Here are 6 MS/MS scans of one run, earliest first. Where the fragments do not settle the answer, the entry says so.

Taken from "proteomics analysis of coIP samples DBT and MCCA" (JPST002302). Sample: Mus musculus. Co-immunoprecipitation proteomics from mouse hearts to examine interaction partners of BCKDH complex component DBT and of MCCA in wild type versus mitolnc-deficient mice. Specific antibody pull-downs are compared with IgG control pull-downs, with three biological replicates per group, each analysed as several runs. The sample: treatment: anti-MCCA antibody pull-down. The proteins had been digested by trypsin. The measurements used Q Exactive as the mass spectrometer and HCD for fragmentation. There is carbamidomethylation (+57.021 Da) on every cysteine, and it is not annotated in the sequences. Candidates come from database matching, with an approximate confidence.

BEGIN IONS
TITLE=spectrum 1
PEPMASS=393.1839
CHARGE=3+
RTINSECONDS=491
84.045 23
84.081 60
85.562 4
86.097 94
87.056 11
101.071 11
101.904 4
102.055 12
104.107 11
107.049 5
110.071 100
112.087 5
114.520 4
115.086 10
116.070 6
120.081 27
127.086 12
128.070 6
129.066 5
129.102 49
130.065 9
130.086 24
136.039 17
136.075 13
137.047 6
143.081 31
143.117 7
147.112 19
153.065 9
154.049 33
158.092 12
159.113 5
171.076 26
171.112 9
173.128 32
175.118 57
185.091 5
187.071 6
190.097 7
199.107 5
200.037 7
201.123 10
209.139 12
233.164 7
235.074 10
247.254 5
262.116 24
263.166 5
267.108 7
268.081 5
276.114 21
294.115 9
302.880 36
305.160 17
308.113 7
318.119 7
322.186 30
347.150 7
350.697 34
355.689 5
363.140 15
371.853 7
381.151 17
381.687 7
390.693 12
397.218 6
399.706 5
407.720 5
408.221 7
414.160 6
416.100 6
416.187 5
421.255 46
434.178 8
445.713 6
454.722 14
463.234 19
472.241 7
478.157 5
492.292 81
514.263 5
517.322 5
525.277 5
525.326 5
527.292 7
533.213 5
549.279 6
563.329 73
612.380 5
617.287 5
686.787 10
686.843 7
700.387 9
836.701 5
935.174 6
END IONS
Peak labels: imm N (87.056), imm H (110.071), imm R-17 (112.087), imm F (120.081), y1-17 (158.092), b2-64 (171.076), y1 (175.118), b2 (235.074), y2-17 (305.160), b5(2+) (308.113), y2 (322.186), y6(2+) (350.697), p-64(3+) (371.853), int. Q[Deamidated]NH (381.151), y7(2+) (407.720), b4-64 (414.160), y3 (421.255), y8(2+) (472.241), b4 (478.157), y4 (492.292), y5 (563.329), y6 (700.387)
Hits:
1) SM[Oxidation]Q[Deamidated]NHAAVFR | likely, 75%
2) SM[Oxidation]QN[Deamidated]HAAVFR | unlikely, 20%
The site of the modification is ambiguous.
Taxon: Mus musculus

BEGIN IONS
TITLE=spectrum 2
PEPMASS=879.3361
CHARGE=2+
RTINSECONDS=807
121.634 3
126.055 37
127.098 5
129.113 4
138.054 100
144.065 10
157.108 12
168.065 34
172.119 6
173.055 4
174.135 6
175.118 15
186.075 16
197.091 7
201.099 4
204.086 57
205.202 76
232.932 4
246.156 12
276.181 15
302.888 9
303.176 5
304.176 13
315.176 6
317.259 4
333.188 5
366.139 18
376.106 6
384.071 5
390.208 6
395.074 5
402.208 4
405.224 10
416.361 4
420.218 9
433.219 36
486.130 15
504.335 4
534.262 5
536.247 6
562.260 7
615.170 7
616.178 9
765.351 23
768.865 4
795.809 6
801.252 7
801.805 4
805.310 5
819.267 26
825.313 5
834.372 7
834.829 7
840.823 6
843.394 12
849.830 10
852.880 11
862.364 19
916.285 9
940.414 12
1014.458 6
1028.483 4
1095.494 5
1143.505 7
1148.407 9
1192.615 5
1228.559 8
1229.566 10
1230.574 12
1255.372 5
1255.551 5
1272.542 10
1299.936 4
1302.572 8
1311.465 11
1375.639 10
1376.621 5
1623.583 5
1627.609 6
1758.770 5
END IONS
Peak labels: a1 (129.113), y1-18 (157.108), y1 (175.118), y2 (246.156), a2 (276.181), b2 (304.176), y3-18 (315.176), y3 (333.188), y4-18 (402.208), y4 (420.218), b3 (486.130), b4 (615.170), y7 (843.394), y8-17 (940.414), y9 (1014.458), y10 (1143.505), y11 (1272.542)
Hits:
1) RFEEEGNPYYSSAR plus an iron(III) ion in place of three protons (+52.911 Da), site not determined | probable, 90%
Taxon: Mus musculus

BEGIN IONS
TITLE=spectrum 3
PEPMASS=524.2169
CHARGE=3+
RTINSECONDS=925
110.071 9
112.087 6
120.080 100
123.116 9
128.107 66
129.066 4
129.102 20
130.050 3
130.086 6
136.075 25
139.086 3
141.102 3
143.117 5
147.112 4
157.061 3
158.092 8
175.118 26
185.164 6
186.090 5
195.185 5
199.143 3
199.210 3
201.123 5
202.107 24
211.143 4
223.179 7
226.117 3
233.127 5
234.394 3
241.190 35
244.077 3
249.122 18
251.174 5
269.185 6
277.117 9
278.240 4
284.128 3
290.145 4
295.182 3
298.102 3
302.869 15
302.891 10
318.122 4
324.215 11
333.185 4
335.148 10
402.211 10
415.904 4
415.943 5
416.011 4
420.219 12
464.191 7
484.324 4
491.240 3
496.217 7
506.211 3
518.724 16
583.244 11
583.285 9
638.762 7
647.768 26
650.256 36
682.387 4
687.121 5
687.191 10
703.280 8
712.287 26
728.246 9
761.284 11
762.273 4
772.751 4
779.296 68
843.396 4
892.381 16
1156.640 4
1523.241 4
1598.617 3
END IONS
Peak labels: imm R-17 (112.087), imm F (120.080), imm Y (136.075), y1-17 (158.092), y1 (175.118), a2 (249.122), b2 (277.117), y3 (333.185), y4-18 (402.211), y4 (420.219), y10(2+) (583.244), y5 (583.285), y11-18(2+) (638.762), y11(2+) (647.768), y12-18(2+) (703.280), y12(2+) (712.287), b6 (728.246), y7 (843.396)
Hits:
1) FEEEGNPYYSSAR with a sodium ion in place of a proton (+21.982 Da); the site is not settled | probable, 90%
Taxon: Mus musculus

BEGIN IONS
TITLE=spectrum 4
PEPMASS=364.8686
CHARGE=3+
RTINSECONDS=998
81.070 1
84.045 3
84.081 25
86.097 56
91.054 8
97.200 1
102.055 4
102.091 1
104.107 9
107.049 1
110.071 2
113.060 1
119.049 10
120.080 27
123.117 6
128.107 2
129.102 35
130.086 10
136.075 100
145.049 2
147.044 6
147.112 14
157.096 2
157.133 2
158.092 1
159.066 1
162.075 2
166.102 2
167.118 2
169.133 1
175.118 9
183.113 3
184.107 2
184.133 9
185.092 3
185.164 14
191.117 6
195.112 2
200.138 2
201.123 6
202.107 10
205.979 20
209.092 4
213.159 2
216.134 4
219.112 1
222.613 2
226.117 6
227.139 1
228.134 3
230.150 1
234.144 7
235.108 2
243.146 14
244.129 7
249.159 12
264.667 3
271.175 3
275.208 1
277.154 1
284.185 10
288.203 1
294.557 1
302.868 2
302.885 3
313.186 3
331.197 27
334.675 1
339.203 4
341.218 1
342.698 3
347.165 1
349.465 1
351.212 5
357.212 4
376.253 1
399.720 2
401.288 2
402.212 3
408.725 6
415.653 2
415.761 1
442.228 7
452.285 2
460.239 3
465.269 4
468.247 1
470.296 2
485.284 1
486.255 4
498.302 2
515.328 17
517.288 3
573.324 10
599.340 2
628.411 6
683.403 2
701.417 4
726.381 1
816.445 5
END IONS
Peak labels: imm E-18 (84.045), imm K-17 (84.081), imm L/I (86.097), imm E (102.055), y1-18 (129.102), y1-17 (130.086), imm Y (136.075), y1 (147.112), y3-18(2+) (157.096), y3(2+) (166.102), int. PS (185.092), y2-18 (216.134), y2 (234.144), int. DK (244.129), a2 (249.159), b2 (277.154), y3-18 (313.186), y3 (331.197), y6-17(2+) (342.698), y6(2+) (351.212), int. LDK (357.212), y7-18(2+) (399.720), y7(2+) (408.725), y4-18 (442.228), y4 (460.239), y8(2+) (465.269), int. LDKL (470.296), int. DKLE (486.255), y5 (573.324), y6-18 (683.403), y6 (701.417), y7 (816.445)
Hits:
1) YLDKLEPSK | confident, 99%
Share of listed intensity explained: 57%; Taxon: Mus musculus; Cleavage: one end was not made by the enzyme

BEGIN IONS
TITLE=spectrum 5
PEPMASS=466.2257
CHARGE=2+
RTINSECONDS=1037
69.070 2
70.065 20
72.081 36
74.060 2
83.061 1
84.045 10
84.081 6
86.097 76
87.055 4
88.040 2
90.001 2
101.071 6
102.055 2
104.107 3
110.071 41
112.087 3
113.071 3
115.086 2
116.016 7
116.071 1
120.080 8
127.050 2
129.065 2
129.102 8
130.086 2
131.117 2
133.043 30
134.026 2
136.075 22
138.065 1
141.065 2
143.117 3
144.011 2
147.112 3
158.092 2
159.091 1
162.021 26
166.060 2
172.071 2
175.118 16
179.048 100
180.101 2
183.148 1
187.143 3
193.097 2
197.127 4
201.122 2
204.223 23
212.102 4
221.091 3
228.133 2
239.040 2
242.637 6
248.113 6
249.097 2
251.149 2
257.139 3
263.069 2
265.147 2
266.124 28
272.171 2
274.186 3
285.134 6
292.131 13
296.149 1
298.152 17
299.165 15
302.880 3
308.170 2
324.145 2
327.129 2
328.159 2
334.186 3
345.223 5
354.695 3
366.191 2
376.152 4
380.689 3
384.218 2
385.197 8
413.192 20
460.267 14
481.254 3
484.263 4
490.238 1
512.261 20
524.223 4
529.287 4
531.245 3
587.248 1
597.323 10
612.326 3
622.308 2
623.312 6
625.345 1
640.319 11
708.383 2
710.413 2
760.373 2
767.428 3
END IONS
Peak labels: imm V (72.081), imm Q-17 (84.045), imm L/I (86.097), a2 (101.071), imm H (110.071), imm F (120.080), b2 (129.065), imm C(cam) (133.043), y1 (179.048), int. VQ (228.133), b3-18 (248.113), int. HF-28 (257.139), b3 (266.124), int. HF (285.134), y2 (292.131), a4 (385.197), b4 (413.192), a5 (484.263), b5 (512.261), a6 (612.326), b6-18 (622.308), b6 (640.319)
Hits:
1) GAHFVQLC | confident, 98%
Share of listed intensity explained: 56%; Taxon: Mus musculus; Cleavage: one end was not made by the enzyme

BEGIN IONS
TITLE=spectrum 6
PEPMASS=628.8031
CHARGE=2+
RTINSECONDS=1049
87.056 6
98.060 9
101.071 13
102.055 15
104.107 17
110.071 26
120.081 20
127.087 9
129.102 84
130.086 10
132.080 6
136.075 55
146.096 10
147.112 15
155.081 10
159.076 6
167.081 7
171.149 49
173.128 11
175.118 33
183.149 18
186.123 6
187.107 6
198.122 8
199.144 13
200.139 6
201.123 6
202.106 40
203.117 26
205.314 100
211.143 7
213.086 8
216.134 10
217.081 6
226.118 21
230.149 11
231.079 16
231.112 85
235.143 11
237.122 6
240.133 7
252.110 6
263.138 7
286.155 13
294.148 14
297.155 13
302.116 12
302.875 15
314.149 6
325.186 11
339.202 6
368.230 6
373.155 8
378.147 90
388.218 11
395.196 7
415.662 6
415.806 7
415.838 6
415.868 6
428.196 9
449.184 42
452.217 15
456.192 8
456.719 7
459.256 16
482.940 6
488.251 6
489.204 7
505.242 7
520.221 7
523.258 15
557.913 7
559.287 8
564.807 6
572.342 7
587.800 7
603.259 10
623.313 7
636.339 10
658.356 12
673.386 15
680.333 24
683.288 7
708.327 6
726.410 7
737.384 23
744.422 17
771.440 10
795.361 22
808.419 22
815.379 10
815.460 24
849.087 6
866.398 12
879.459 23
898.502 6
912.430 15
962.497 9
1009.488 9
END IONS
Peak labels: imm F (120.081), y1-18 (129.102), y1-17 (130.086), y1 (147.112), y2-64 (230.149), y2 (294.148), b3 (378.147), y4-64 (388.218), y3 (395.196), b4 (449.184), y4 (452.217), y5-64 (459.256), y5-18 (505.242), b5 (520.221), y5 (523.258), y6-64 (572.342), b6-18 (603.259), y6 (636.339), y7-64 (673.386), y7 (737.384), y8-64 (744.422), y8 (808.419), y9-64 (815.460), y9 (879.459)
Hits:
1) [Acetyl]-FGMAATLAGTM[Oxidation]K | probable, 90%
Share of listed intensity explained: 33%; Taxon: Mus musculus